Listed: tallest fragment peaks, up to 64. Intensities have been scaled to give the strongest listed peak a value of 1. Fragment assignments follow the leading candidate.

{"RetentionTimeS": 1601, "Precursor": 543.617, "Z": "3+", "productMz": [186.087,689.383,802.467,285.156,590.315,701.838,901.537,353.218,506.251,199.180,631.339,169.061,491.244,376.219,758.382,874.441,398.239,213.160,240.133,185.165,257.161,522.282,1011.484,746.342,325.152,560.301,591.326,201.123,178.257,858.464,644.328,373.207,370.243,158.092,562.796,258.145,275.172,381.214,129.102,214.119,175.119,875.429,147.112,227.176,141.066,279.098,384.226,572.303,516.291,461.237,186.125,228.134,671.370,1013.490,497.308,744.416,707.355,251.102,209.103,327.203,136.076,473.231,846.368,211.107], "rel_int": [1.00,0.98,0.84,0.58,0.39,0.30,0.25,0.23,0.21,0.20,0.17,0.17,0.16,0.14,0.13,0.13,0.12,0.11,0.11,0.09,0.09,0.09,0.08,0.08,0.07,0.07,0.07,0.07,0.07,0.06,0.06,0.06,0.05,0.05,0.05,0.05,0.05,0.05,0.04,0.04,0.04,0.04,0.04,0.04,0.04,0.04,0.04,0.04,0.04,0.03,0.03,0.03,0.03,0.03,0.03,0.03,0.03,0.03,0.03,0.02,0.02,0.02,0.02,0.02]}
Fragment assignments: y1 175.119, y4 516.291, y6 746.342, y7 874.441, y8 1011.484, y8^2 506.251, y9^2 562.796, y10^2 644.328, y11^2 701.838, y12^2 758.382, b2 227.176, y1-NH3 158.092, a2 199.180, Y immonium 136.076
Top candidate: LIDYIHKDDNVQR (0.99)
Mods: none
Explained intensity: 17%
Bonds covered: 9 of 12
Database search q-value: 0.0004
Neutral mass: 1627.829 Da
Likely also present: ANVIVVDTQK, charge 2, m/z 543.81; its peaks: y1 147.112, b2 186.087, y2 275.172, b3 285.156, y3 376.219, b4 398.239, y4 491.244, b5 497.308, y5 590.315, y6 689.383, y7 802.467, y8 901.537

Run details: Sample from Mus musculus. The peptides come from proteins digested with trypsin. The instrument in this experiment was Orbitrap Fusion Lumos; ions were fragmented by HCD.